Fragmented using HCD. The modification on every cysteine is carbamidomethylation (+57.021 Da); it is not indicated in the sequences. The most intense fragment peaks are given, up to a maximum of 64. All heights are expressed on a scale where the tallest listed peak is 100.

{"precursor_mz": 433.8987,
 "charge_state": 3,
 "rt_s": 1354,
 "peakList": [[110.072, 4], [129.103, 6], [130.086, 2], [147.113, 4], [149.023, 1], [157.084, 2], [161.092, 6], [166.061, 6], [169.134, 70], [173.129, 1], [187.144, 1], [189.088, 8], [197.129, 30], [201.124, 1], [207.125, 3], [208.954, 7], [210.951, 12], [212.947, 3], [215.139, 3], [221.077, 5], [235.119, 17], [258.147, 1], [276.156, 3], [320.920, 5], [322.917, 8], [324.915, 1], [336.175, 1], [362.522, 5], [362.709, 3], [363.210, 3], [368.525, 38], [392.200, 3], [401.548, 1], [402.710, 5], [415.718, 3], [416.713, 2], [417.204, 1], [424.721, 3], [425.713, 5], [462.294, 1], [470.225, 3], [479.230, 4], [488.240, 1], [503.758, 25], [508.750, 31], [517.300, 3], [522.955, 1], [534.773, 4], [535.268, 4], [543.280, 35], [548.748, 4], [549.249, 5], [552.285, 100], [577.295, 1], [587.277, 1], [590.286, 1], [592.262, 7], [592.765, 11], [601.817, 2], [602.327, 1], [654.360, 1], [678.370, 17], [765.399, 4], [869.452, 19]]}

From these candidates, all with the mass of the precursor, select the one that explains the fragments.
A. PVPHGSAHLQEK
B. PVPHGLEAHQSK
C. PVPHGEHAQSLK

A; PVPHGSAHLQEK.

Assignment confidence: 99%
Annotation: 110.072 (H immonium) | 129.103 (y1-H2O) | 130.086 (y1-NH3) | 147.113 (y1) | 169.134 (a2) | 197.129 (b2) | 207.125 (PH-CO internal) | 235.119 (PH internal) | 258.147 (y2-H2O) | 276.156 (y2) | 336.175 (y9 3+) | 368.525 (y10 3+) | 392.200 (b8 2+) | 401.548 (y11 3+) | 503.758 (y9 2+) | 517.300 (y4) | 543.280 (y10-H2O 2+) | 552.285 (y10 2+) | 577.295 (b11 2+) | 601.817 (y11 2+) | 654.360 (y5) | 869.452 (y8)